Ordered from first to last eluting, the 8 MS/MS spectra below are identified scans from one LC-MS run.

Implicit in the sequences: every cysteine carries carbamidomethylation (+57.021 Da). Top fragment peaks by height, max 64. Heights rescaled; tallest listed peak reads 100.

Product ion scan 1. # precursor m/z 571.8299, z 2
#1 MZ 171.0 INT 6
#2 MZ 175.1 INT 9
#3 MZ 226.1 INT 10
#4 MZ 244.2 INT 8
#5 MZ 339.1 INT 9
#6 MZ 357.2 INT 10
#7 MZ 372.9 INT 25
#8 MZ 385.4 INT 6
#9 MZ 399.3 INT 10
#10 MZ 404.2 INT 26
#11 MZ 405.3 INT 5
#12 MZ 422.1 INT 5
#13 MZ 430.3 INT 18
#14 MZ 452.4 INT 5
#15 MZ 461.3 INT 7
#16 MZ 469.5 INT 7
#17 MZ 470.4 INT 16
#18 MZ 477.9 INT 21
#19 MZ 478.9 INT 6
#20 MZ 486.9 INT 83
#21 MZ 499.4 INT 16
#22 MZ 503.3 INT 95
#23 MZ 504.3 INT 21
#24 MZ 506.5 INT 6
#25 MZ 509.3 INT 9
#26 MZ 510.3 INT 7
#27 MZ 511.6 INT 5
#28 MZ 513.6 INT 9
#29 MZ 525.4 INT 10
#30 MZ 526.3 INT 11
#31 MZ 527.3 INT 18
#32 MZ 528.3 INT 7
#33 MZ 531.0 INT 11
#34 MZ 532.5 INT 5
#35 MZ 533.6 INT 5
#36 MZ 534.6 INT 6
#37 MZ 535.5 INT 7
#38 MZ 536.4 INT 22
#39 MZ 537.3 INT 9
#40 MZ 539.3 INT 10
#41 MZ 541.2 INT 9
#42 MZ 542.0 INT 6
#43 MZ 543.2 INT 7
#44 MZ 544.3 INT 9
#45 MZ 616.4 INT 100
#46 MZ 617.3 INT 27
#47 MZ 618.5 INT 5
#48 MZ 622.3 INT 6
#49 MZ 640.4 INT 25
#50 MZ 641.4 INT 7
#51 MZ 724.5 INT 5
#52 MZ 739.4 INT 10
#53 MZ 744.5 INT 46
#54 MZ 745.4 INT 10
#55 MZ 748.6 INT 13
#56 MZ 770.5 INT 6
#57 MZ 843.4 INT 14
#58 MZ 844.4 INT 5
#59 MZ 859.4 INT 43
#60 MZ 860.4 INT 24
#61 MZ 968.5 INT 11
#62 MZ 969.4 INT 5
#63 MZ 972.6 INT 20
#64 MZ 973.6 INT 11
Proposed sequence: AVIDKIVNDR - confident
Modifications: none; Monoisotopic mass: 1141.6455 Da; Error: -0.2 ppm; Intensity explained: 69%
Assignments: y5 (616.4), y4 (503.3), y8++ (486.9), y6 (744.5), y7 (859.4), y5 13C (617.3), y3 (404.2), y6++ (372.9), b6 (640.4), y7 13C (860.4), y9++ (536.4), y4 13C (504.3), y8 (972.6), b5 (527.3), y7++ (430.3), b9 (968.5), y8 13C (973.6), b7 (739.4), y6 13C (745.4), b4 (399.3), y1 (175.1), b5-H2O (509.3), b5 13C (528.3), b6 13C (641.4), b6-H2O (622.3), b2 (171.0), y3 13C (405.3), b9 13C (969.4)

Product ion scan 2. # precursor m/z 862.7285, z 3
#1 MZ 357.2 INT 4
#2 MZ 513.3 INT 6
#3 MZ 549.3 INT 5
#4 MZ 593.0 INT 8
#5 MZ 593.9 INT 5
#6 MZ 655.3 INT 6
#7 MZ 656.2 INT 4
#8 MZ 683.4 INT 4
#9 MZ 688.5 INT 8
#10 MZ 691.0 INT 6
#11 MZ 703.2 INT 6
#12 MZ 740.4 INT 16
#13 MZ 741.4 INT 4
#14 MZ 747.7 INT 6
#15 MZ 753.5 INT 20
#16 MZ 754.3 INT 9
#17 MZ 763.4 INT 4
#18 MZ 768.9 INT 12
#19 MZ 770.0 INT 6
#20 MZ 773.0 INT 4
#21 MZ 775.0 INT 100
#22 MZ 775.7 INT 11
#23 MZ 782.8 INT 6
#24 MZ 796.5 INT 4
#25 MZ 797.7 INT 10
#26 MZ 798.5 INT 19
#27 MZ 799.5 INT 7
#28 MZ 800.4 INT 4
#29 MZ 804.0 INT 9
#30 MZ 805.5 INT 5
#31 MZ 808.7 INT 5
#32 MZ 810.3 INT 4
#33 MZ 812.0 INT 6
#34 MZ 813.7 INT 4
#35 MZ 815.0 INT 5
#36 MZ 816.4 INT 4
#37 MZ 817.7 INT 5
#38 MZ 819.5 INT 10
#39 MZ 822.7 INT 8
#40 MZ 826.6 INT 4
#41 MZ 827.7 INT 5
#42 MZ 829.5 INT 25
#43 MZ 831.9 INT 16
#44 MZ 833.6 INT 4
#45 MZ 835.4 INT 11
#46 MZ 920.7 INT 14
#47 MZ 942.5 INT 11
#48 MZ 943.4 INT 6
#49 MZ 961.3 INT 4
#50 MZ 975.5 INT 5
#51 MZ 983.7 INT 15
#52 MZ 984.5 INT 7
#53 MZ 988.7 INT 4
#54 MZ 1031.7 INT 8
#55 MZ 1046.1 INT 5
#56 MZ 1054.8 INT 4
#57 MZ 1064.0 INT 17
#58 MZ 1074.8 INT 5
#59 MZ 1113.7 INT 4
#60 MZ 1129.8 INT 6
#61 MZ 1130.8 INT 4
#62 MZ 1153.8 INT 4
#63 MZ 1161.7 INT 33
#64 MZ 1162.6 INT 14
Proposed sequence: YTPVCPTHM(ox)EGIGNATTGLEHER - probable
Modifications: oxidation on M9; Monoisotopic mass: 2585.1639 Da; Error: -0.1 ppm; Intensity explained: 35%
Assignments: y21+++ (775.0), y21++ (1161.7), y6 (740.4), y18++ (983.7), y8 (942.5), b7 (819.5), y11++ (593.0), y8 13C (943.4), y5 (683.4), y6 13C (741.4)

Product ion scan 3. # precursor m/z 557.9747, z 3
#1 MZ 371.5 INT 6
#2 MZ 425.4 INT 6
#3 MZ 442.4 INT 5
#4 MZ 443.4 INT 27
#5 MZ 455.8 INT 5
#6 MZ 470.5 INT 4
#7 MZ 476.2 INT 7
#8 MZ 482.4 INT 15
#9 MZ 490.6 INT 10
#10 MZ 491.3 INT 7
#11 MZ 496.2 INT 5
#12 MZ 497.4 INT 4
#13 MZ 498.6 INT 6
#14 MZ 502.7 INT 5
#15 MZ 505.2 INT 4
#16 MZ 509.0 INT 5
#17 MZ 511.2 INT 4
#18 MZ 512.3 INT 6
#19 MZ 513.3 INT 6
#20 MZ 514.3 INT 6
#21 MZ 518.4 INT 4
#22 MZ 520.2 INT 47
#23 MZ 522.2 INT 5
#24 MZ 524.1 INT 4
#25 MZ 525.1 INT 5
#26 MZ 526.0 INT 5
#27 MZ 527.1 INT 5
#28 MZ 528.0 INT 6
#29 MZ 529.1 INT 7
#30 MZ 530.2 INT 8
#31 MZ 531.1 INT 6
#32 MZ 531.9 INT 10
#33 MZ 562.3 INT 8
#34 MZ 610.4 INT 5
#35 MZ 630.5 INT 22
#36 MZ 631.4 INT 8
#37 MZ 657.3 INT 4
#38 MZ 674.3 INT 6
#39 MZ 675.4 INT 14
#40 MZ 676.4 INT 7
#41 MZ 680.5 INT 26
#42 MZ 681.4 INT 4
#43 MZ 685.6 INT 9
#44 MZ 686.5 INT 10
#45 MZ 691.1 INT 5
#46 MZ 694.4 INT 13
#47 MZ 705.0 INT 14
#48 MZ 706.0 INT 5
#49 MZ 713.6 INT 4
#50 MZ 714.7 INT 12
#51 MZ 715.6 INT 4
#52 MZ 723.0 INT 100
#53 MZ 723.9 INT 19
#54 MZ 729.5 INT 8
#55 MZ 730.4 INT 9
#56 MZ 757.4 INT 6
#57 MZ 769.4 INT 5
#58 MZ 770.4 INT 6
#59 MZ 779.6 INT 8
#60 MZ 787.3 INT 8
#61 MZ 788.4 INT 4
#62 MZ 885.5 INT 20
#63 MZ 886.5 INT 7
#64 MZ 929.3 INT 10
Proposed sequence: GGLGQM(ox)NIPILADKTK - confident
Modifications: oxidation on M6; Monoisotopic mass: 1670.9025 Da; Error: -0.2 ppm; Intensity explained: 47%
Assignments: y13++ (723.0), y14+++ (520.2), y8++ (443.4), y11++ (630.5), y8 (885.5), y13+++ (482.4), y6 (675.4), y12++ (694.4), y5 (562.3), b8 (787.3), y6 13C (676.4), y8 13C (886.5), y4 (491.3), b7 (674.3)

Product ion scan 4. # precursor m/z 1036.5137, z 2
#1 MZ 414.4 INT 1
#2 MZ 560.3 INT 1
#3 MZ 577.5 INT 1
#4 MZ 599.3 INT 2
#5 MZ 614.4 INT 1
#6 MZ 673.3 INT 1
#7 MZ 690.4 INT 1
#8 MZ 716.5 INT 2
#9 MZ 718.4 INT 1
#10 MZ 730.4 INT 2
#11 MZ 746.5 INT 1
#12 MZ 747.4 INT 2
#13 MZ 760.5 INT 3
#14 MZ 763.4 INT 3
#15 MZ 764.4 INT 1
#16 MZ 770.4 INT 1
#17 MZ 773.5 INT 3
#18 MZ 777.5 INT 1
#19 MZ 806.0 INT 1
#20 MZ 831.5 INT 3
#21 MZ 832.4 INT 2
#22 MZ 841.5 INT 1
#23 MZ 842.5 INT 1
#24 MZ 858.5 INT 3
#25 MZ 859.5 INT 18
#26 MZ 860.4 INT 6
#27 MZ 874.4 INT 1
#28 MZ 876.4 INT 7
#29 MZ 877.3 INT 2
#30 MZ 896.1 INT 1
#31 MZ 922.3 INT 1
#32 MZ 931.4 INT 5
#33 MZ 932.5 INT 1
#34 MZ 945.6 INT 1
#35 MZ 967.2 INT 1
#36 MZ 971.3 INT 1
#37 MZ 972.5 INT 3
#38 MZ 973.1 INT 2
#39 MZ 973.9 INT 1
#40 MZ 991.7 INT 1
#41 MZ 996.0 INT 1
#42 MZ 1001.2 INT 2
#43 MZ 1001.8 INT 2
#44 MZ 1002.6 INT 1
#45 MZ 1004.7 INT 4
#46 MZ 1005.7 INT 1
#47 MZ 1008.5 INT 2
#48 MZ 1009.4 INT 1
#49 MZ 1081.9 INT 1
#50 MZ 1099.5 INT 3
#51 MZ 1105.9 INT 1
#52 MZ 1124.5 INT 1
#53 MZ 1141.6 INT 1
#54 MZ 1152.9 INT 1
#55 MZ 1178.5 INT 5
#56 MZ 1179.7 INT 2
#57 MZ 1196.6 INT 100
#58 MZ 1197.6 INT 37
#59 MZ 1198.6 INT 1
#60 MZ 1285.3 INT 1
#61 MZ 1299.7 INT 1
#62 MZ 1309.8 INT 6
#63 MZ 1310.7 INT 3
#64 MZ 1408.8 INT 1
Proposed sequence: YVAENWLPPAGTGPTQSQR - confident
Modifications: none; Monoisotopic mass: 2071.0123 Da; Error: +0.3 ppm; Intensity explained: 74%
Assignments: y12 (1196.6), y12 13C (1197.6), b7-NH3 (859.5), b7 (876.4), y13 (1309.8), b7-NH3 13C (860.4), y9 (931.4), y12-H2O (1178.5), y7 (773.5), b6 (763.4), y13 13C (1310.7), b7-H2O (858.5), y11 (1099.5), b7 13C (877.3), b6 13C (764.4), y9 13C (932.5)

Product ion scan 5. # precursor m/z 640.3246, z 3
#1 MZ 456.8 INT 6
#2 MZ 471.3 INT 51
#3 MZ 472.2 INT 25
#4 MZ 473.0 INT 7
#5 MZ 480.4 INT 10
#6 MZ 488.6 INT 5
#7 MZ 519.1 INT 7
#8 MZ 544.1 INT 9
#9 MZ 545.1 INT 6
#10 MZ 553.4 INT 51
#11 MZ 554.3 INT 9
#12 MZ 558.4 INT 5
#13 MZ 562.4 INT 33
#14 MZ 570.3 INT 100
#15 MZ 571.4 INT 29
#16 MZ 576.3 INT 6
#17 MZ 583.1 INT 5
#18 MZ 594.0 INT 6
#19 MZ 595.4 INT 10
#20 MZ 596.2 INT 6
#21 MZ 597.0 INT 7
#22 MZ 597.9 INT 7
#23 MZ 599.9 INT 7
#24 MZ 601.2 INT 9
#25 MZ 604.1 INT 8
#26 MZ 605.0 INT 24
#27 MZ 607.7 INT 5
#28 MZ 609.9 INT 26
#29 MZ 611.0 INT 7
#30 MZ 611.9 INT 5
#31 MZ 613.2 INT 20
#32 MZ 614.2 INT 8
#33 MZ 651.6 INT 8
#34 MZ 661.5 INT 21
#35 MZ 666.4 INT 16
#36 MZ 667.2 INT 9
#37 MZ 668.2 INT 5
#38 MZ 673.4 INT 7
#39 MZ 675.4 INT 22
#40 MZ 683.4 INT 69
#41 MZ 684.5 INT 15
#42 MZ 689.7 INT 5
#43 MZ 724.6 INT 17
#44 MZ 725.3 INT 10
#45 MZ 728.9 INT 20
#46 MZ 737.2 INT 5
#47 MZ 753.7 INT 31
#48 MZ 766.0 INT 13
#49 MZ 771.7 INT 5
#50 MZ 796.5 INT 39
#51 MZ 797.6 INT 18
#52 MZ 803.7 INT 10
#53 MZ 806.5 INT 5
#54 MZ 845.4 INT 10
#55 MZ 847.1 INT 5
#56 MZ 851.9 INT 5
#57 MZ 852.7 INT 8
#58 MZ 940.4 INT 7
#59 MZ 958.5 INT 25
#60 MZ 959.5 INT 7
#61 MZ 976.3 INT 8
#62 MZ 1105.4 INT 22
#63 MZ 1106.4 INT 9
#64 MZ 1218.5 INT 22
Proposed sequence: ESDMRDELM(ox)LIVPVQK - probable
Modifications: oxidation on M9; Monoisotopic mass: 1917.9540 Da; Error: -1.0 ppm; Intensity explained: 59%
Assignments: y5 (570.3), y6 (683.4), y4 (471.3), b9-H2O++ or y5-NH3 (553.4), y7 (796.5), b9++ (562.4), y5 13C (571.4), b10-H2O++ (609.9), b11++ (675.4), b9-H2O (1105.4), b10-H2O (1218.5), y12++ (728.9), y7 13C (797.6), b12++ (724.6), y6-NH3 or b11-H2O++ (666.4), y6 13C (684.5), b7-H2O (845.4), b9-H2O 13C (1106.4), b5-H2O (601.2), b8 (976.3), y14++ (851.9)

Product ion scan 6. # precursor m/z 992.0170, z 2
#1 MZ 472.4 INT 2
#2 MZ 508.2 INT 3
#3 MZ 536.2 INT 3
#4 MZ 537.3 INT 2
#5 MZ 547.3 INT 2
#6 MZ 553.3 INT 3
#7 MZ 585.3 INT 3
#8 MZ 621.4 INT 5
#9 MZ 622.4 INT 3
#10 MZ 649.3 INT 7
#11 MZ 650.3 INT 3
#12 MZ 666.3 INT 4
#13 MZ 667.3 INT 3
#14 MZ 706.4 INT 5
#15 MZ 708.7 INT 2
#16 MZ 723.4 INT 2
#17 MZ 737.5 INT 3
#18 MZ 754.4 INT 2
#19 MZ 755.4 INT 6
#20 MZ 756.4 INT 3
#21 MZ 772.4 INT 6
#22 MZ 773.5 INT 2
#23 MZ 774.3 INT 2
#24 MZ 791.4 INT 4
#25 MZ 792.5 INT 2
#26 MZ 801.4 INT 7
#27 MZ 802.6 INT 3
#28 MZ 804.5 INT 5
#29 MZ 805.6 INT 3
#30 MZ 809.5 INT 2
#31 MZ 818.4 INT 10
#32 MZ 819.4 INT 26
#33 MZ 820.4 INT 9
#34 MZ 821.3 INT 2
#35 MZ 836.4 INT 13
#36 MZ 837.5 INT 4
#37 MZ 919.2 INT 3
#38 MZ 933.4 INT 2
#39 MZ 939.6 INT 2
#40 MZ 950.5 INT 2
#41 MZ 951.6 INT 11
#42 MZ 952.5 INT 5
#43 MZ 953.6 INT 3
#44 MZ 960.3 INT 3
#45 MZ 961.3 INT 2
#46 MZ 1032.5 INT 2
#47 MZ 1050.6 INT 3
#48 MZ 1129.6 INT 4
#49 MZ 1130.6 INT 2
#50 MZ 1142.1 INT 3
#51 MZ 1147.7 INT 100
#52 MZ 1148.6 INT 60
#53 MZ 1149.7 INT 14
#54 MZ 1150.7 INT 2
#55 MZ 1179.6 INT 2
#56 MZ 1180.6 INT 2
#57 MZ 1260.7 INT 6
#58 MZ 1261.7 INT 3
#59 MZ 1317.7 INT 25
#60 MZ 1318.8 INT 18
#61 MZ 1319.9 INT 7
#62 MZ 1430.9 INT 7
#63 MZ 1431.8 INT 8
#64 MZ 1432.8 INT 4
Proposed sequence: AGM(ox)NYLGLPVFGTVTEAVK - probable
Modifications: oxidation on M3; Monoisotopic mass: 1982.0183 Da; Error: +0.6 ppm; Intensity explained: 74%; Protein: Succinate--CoA ligase [ADP-forming] subunit alpha, mitochondrial (TCDM_08325, V5B829); Position in protein: 50-68
Assignments: y11 (1147.7), y11 13C (1148.6), b8-NH3 (819.4), y13 (1317.7), y13 13C (1318.8), b8 (836.4), y9 (951.6), b8-H2O (818.4), b8-NH3 13C (820.4), b6-NH3 (649.3), y14 (1430.9), y12 (1260.7), b7-NH3 (706.4), y8 (804.5), y9 13C (952.5), b8 13C (837.5), b6 (666.3), y11-H2O (1129.6), b6-NH3 13C (650.3), b5-NH3 (536.2), y12 13C (1261.7), y8 13C (805.6), b5 (553.3), y10 (1050.6), y5 (547.3), b11 (1179.6), b7 (723.4), b11 13C (1180.6)

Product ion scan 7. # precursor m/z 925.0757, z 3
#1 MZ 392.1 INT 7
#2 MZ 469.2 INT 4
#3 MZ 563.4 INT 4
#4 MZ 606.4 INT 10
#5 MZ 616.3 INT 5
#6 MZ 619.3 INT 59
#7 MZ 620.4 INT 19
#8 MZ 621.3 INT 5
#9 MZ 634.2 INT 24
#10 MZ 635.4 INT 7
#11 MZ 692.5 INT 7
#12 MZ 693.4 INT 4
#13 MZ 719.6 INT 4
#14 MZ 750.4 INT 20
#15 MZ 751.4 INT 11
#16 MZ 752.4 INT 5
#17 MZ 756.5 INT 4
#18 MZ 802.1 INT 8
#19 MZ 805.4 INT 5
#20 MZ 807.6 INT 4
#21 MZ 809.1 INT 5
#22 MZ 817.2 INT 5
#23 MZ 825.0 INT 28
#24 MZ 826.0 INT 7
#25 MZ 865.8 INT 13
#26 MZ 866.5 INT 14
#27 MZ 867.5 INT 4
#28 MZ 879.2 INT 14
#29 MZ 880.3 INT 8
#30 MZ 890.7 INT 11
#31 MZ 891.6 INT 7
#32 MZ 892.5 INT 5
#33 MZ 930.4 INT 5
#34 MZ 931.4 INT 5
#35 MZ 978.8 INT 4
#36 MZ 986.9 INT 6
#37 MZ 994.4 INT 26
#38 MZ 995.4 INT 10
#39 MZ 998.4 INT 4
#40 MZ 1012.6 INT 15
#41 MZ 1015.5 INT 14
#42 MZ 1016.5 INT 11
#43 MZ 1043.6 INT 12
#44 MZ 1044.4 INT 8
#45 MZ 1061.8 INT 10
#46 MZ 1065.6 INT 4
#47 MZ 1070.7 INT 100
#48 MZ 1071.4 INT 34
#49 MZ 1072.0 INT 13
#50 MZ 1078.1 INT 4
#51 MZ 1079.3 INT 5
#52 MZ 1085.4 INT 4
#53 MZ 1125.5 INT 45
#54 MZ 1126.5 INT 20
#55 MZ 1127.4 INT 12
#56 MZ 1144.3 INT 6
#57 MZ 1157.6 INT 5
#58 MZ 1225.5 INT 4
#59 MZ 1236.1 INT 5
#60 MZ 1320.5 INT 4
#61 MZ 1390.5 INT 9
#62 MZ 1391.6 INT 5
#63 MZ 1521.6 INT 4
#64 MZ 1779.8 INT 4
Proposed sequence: EIDEFPAQLNYDNVMDEMPFAER - confident
Modifications: none; Monoisotopic mass: 2772.2047 Da; Error: +0.2 ppm; Intensity explained: 67%; Protein: Sterol 14-alpha demethylase (CYP51, Q7Z1V1); Position in protein: 322-344
Assignments: y18++ (1070.7), y5 (619.3), y9 (1125.5), b14++ (825.0), y8 (994.4), b5 (634.2), y6 (750.4), y5 13C (620.4), b17++ (1012.6), a9 (1015.5), y7 (879.2), y14++ (865.8), b9 (1043.6), b15++ (890.7), y6 13C (751.4), y8 13C (995.4), a5 (606.4), y7 13C (880.3), b9 13C (1044.4), b5 13C (635.4), y16++ (986.9), y19++ (1144.3), y13++ (809.1), b8 (930.4), b10 (1157.6), b5-H2O (616.3), b4-H2O (469.2), y9++ (563.4), b11 (1320.5), b18++ (1078.1), b15 (1779.8)

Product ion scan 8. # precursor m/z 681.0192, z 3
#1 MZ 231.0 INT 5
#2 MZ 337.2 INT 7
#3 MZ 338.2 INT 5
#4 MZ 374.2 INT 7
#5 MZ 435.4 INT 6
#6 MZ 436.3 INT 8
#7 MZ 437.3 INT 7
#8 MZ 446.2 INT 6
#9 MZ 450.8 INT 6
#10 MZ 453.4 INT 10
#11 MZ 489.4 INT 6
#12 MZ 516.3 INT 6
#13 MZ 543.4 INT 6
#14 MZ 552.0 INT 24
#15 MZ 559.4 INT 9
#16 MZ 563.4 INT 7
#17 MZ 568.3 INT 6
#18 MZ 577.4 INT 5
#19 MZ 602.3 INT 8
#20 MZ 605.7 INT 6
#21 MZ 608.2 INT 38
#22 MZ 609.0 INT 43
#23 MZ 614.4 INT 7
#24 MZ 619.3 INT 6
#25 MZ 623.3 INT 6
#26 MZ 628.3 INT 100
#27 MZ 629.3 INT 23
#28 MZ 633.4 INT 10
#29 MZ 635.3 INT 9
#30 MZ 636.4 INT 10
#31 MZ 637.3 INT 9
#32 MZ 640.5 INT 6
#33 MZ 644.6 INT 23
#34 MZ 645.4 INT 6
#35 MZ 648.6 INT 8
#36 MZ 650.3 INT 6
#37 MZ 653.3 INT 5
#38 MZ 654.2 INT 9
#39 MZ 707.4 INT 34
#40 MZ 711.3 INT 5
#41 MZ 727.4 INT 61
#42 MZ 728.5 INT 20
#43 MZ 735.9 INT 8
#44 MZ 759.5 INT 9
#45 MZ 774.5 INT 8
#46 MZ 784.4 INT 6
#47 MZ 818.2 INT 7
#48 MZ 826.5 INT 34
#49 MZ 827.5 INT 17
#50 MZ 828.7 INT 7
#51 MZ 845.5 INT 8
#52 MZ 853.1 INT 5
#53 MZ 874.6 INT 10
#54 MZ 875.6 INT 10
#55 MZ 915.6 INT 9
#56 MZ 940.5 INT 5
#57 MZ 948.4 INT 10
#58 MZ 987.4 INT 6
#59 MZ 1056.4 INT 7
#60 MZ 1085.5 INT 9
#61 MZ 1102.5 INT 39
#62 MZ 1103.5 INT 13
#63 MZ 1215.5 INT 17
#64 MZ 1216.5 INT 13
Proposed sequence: DGMWQNIDAALVVPGDLVK - probable
Modifications: none; Monoisotopic mass: 2040.0350 Da; Error: +0.4 ppm; Intensity explained: 53%; Protein: Plasma membrane ATPase (TCDM_05654, V5BDL7); Position in protein: 123-141
Assignments: y6 (628.3), y7 (727.4), b10 (1102.5), b11++ (608.2), y8 (826.5), b13++ (707.4), b10++ (552.0), y6 13C (629.3), y7 13C (728.5), y8 13C (827.5), b11 (1215.5), b10 13C (1103.5), b11 13C (1216.5), b18++ (948.4), b9++ (516.3), b15++ (784.4)

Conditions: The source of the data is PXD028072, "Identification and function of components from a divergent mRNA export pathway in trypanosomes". The sample material stems from Trypanosoma cruzi Dm28c. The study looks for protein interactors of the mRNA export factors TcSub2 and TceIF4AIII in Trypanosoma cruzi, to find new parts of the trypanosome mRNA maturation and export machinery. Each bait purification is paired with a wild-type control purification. Conditions of this sample: strain: Dm28c; genotype: wild type. Digest: trypsin. The measurements were made on LTQ Orbitrap XL ETD. Fragment m/z values are accurate only to about 0.5.